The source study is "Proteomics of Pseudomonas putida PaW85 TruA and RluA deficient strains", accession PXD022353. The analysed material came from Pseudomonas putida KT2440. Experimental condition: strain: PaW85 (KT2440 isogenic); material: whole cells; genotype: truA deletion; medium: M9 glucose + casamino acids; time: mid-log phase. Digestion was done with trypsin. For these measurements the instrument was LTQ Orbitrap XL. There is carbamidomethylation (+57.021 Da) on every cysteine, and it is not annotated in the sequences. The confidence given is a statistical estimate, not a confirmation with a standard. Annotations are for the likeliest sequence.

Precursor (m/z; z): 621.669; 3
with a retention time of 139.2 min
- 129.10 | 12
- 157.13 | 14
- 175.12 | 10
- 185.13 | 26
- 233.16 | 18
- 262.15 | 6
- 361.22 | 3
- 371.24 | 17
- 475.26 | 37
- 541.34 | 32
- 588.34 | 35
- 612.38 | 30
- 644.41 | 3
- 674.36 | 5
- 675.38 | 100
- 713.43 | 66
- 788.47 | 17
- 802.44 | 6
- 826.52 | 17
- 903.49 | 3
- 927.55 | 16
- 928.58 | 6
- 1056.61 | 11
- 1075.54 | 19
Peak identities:
- 175.12: y1
- 233.16: a2
- 262.15: y2
- 361.22: y3
- 371.24: b3-H2O
- 475.26: y4
- 588.34: y5
- 644.41: b6
- 675.38: y6
- 788.47: y7
- 903.49: y8
- 1075.54: b10
Possible identities:
1. FIKGVVDSNDLSLNVSR 99%
PTMs: none
Chemical formula: C81H135N23O27
Bonds covered: 9 of 16
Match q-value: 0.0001
Protein: Chaperone protein HtpG (htpG, Q88FB9)
Location: 326-342
Organism: Pseudomonas putida
Residues the ladder does not order: F1-V6, D7-N9
Probably mixed in: LAETLTAGLPVR [z=2] - b2 185.13, y5 541.34, y6 612.38, y7 713.43, y8 826.52, y10 1056.61